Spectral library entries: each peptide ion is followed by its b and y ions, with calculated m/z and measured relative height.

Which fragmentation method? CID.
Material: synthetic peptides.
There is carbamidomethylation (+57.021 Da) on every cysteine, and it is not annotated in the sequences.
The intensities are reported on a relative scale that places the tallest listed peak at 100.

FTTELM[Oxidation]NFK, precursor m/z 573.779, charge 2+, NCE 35
<pre>
- [898.434,100] = y7
- [668.344,33] = y5
- [449.721,27] = y7(2+)
- [797.386,23] = y6
- [249.123,22] = b2
- [408.224,11] = y3
- [500.244,8] = y8(2+)
- [479.214,7] = b4
- [999.482,7] = y8
- [1000.444,5] = b8
- [739.333,5] = b6
- [592.298,4] = b5
- [294.181,3] = y2
- [853.376,2] = b7
- [399.197,1] = y6(2+)
- [350.171,1] = b3
- [334.675,1] = y5(2+)
- [278.133,1] = y4(2+)
</pre>

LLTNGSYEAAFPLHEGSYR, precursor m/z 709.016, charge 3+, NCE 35
<pre>
- [770.365,100] = y13(2+)
- [813.881,97] = y14(2+)
- [688.833,81] = y12(2+)
- [479.741,78] = y8(2+)
- [624.312,58] = y11(2+)
- [958.474,50] = y8
- [553.275,44] = y9(2+)
- [588.793,30] = y10(2+)
- [227.175,29] = b2
- [328.223,20] = b3
- [482.236,20] = y4
- [749.383,20] = b7
- [611.278,16] = y5
- [374.672,16] = y6(2+)
- [748.337,13] = y6
- [861.421,9] = y7
- [1020.500,9] = b10
- [1105.542,7] = y9
- [442.266,6] = b4
- [425.214,6] = y3
- [499.287,5] = b5
- [878.425,5] = b8
- [586.320,4] = b6
- [1167.568,4] = b11
- [1247.617,3] = y11
- [822.407,2] = b15(2+)
- [1176.580,2] = y10
- [1376.659,1] = y12
- [431.214,1] = y7(2+)
- [1377.705,1] = b13
- [338.182,1] = y2
- [894.434,1] = b17(2+)
- [1643.806,1] = b15
- [306.143,1] = y5(2+)
</pre>

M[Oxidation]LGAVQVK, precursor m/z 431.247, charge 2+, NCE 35
<pre>
- [601.367,100] = y6
- [261.127,27] = b2
- [473.308,14] = y4
- [544.345,11] = y5
- [389.185,10] = b4
- [374.240,8] = y3
- [715.381,8] = b7
- [246.181,6] = y2
- [318.148,6] = b3
- [714.451,5] = y7
- [147.113,3] = y1
- [488.254,3] = b5
- [616.312,2] = b6
- [301.187,1] = y6(2+)
- [272.676,1] = y5(2+)
</pre>

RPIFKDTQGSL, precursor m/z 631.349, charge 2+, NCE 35
<pre>
- [757.436,100] = b6
- [565.801,89] = b10(2+)
- [514.314,85] = b4
- [367.245,84] = b3
- [642.409,58] = b5
- [504.772,49] = y9(2+)
- [505.262,39] = y5
- [254.161,30] = b2
- [493.775,30] = b8(2+)
- [986.542,28] = b8
- [522.285,27] = b9(2+)
- [858.483,26] = b7
- [1105.589,25] = y10
- [748.384,23] = y7
- [553.298,16] = y10(2+)
- [1008.536,15] = y9
- [895.452,11] = y8
- [404.214,10] = y4
- [1043.563,9] = b9
- [429.745,7] = b7(2+)
- [448.230,6] = y8(2+)
- [379.221,6] = b6(2+)
- [276.155,5] = y3
- [219.134,4] = y2
- [620.289,3] = y6
</pre>

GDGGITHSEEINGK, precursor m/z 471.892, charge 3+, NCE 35
<pre>
- [507.746,100] = y9(2+)
- [564.288,24] = y10(2+)
- [621.310,24] = y12(2+)
- [457.222,5] = y8(2+)
- [560.304,4] = y5
- [400.183,4] = b5
- [592.799,3] = y11(2+)
- [173.056,2] = b2
- [388.693,2] = y7(2+)
- [427.686,1] = b9(2+)
- [776.378,1] = y7
- [287.099,1] = b4
- [634.281,1] = b13(2+)
- [318.177,1] = y3
- [230.077,1] = b3
- [280.656,1] = y5(2+)
- [216.134,1] = y4(2+)
- [501.230,1] = b6
- [147.113,1] = y1
- [492.207,1] = b10(2+)
- [689.346,1] = y6
- [345.177,1] = y6(2+)
- [605.770,1] = b12(2+)
- [204.134,1] = y2
- [638.289,1] = b7
- [363.164,1] = b8(2+)
- [854.364,1] = b9
- [725.321,1] = b8
- [913.437,1] = y8
- [983.406,1] = b10
</pre>

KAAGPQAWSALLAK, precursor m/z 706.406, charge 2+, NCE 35
<pre>
- [1081.579,100] = b11
- [1194.663,98] = b12
- [1212.674,92] = y12
- [788.466,87] = y7
- [1084.615,85] = y10
- [1283.711,84] = y13
- [1265.700,81] = b13
- [1141.636,77] = y11
- [642.359,55] = y13(2+)
- [859.504,55] = y8
- [602.387,51] = y6
- [542.811,49] = y10(2+)
- [968.495,39] = b10
- [624.346,39] = b7
- [606.840,38] = y12(2+)
- [810.426,30] = b8
- [331.234,30] = y3
- [571.322,27] = y11(2+)
- [553.309,22] = b6
- [218.150,21] = y2
- [541.293,20] = b11(2+)
- [444.318,16] = y4
- [328.198,16] = b4
- [515.355,15] = y5
- [987.562,15] = y9
- [633.354,14] = b13(2+)
- [425.251,13] = b5
- [897.458,10] = b9
- [271.176,7] = b3
- [200.139,4] = b2
- [430.255,3] = y8(2+)
- [449.233,2] = b9(2+)
- [494.285,2] = y9(2+)
- [394.737,2] = y7(2+)
- [405.716,1] = b8(2+)
</pre>

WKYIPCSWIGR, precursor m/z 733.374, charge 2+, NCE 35
<pre>
- [875.419,100] = y7
- [1151.567,43] = y9
- [591.329,33] = b4
- [988.503,22] = y8
- [478.245,16] = b3
- [315.182,8] = b2
- [640.334,7] = y10(2+)
- [688.382,3] = b5
- [618.336,2] = y5
- [778.366,1] = y6
- [1234.608,1] = b9
- [531.304,1] = y4
- [935.444,1] = b7
- [1121.524,1] = b8
- [848.412,1] = b6
- [438.213,1] = y7(2+)
- [1291.629,1] = b10
- [345.224,1] = y3
- [561.266,1] = b8(2+)
- [232.140,1] = y2
- [494.755,1] = y8(2+)
- [576.287,1] = y9(2+)
- [646.318,1] = b10(2+)
- [389.687,1] = y6(2+)
- [1279.662,1] = y10
- [468.226,1] = b7(2+)
</pre>

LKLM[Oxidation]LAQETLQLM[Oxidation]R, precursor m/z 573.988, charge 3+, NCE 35
<pre>
- [563.297,100] = y4
- [435.238,44] = y3
- [676.381,34] = y5
- [643.363,27] = b11(2+)
- [522.792,21] = b9(2+)
- [777.429,19] = y6
- [322.154,19] = y2
- [686.427,19] = b6
- [472.268,16] = b8(2+)
- [773.423,16] = b13(2+)
- [699.905,13] = b12(2+)
- [553.287,12] = y9(2+)
- [906.471,11] = y7
- [739.889,10] = y12(2+)
- [814.486,10] = b7
- [407.746,10] = b7(2+)
- [502.306,9] = b4
- [615.390,9] = b5
- [389.218,9] = y6(2+)
- [517.769,9] = y8(2+)
- [242.186,8] = b2
- [1044.576,8] = b9
- [338.694,7] = y5(2+)
- [943.528,7] = b8
- [609.829,5] = y10(2+)
- [453.739,5] = y7(2+)
- [1157.660,5] = b10
- [175.119,3] = y1
- [282.152,3] = y4(2+)
- [579.334,3] = b10(2+)
- [355.270,2] = b3
- [343.717,2] = b6(2+)
- [683.347,2] = y11(2+)
- [1034.530,1] = y8
- [803.936,1] = y13(2+)
- [308.199,1] = b5(2+)
- [218.123,1] = y3(2+)
- [251.657,1] = b4(2+)
- [1285.718,1] = b11
- [1105.567,1] = y9
- [1218.651,1] = y10
</pre>

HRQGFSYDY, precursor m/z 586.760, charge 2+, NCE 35
<pre>
- [496.223,100] = b8(2+)
- [438.709,11] = b7(2+)
- [626.316,7] = b5
- [876.411,5] = b7
- [294.167,5] = b2
- [297.108,4] = y2
- [479.247,3] = b4
- [357.178,3] = b6(2+)
- [1035.453,3] = y8
- [991.438,3] = b8
- [879.352,2] = y7
- [460.171,2] = y3
- [713.348,2] = b6
- [422.226,1] = b3
- [547.203,1] = y4
- [313.662,1] = b5(2+)
- [182.081,1] = y1
- [751.293,1] = y6
- [694.272,1] = y5
- [240.127,1] = b4(2+)
- [518.230,1] = y8(2+)
</pre>

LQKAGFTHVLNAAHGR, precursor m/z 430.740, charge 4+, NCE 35
<pre>
- [493.604,100] = y14(3+)
- [419.238,37] = y8(2+)
- [369.199,29] = y3
- [369.704,29] = y7(2+)
- [450.906,23] = y13(3+)
- [451.254,23] = b13(3+)
- [487.768,21] = y9(2+)
- [242.150,17] = b2
- [640.859,14] = b12(2+)
- [676.378,13] = b13(2+)
- [675.855,12] = y13(2+)
- [370.245,12] = b3
- [536.290,11] = y15(3+)
- [408.220,10] = y11(3+)
- [442.243,10] = b8(2+)
- [548.319,9] = b10(2+)
- [185.103,9] = y3(2+)
- [625.316,8] = y6
- [498.303,8] = b5
- [605.341,8] = b11(2+)
- [325.514,8] = y9(3+)
- [496.941,7] = b14(3+)
- [538.291,7] = y10(2+)
- [359.197,7] = y10(3+)
- [440.236,6] = y4
- [511.274,6] = y5
- [313.162,6] = y6(2+)
- [491.777,5] = b9(2+)
- [738.401,5] = y7
- [515.948,5] = b15(3+)
- [232.140,4] = y2
- [441.282,4] = b4
- [746.420,3] = b7
- [147.417,3] = y4(3+)
- [175.119,3] = y1
- [645.372,2] = b6
- [220.622,2] = y4(2+)
- [328.187,2] = b9(3+)
- [256.140,2] = y5(2+)
- [279.828,2] = y8(3+)
- [323.190,1] = b6(2+)
- [295.164,1] = b8(3+)
- [209.110,1] = y6(3+)
- [773.418,1] = b15(2+)
- [837.469,1] = y8
- [171.096,1] = y5(3+)
- [883.478,1] = b8
- [221.145,1] = b4(2+)
- [744.907,1] = b14(2+)
- [1075.576,1] = y10
- [1222.644,1] = y11
</pre>

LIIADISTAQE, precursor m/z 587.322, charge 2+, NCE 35
<pre>
- [639.408,100] = b6
- [535.236,91] = y5
- [526.324,21] = b5
- [1026.583,17] = b10
- [648.320,17] = y6
- [726.440,9] = b7
- [448.204,9] = y4
- [834.384,8] = y8
- [898.524,8] = b9
- [763.347,6] = y7
- [276.119,5] = y2
- [340.259,5] = b3
- [347.156,4] = y3
- [827.487,4] = b8
- [411.297,3] = b4
- [947.468,3] = y9
- [227.175,3] = b2
- [1060.552,1] = y10
</pre>

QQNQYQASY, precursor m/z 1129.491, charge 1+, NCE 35
<pre>
- [948.417,100] = b8
- [861.385,87] = b7
- [790.348,52] = b6
- [662.289,49] = b5
- [873.374,40] = y7
- [759.331,13] = y6
- [1001.432,12] = y8
- [499.226,11] = b4
- [468.209,11] = y4
- [631.272,11] = y5
- [371.167,11] = b3
- [340.150,1] = y3
</pre>

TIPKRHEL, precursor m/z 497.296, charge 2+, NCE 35
<pre>
- [390.230,100] = y6(2+)
- [779.452,19] = y6
- [215.139,3] = b2
- [431.748,2] = b7(2+)
- [554.305,1] = y4
- [446.772,1] = y7(2+)
- [398.203,1] = y3
- [682.399,1] = y5
- [733.447,1] = b6
- [596.388,1] = b5
- [367.227,1] = b6(2+)
- [341.703,1] = y5(2+)
- [440.287,1] = b4
- [261.145,1] = y2
- [862.489,1] = b7
- [298.698,1] = b5(2+)
</pre>

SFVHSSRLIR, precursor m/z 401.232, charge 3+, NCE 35
<pre>
- [484.293,100] = y8(2+)
- [434.759,47] = y7(2+)
- [323.153,28] = b6(2+)
- [235.108,20] = b2
- [366.230,17] = y6(2+)
- [557.828,6] = y9(2+)
- [558.267,6] = b5
- [471.235,4] = b4
- [236.121,3] = b4(2+)
- [334.176,3] = b3
- [175.119,2] = y1
- [322.714,2] = y5(2+)
- [457.746,1] = b8(2+)
- [279.198,1] = y4(2+)
- [279.637,1] = b5(2+)
- [514.288,1] = b9(2+)
- [288.203,1] = y2
- [645.299,1] = b6
- [644.420,1] = y5
- [731.452,1] = y6
- [201.147,1] = y3(2+)
- [914.484,1] = b8
- [401.204,1] = b7(2+)
- [401.287,1] = y3
- [801.400,1] = b7
</pre>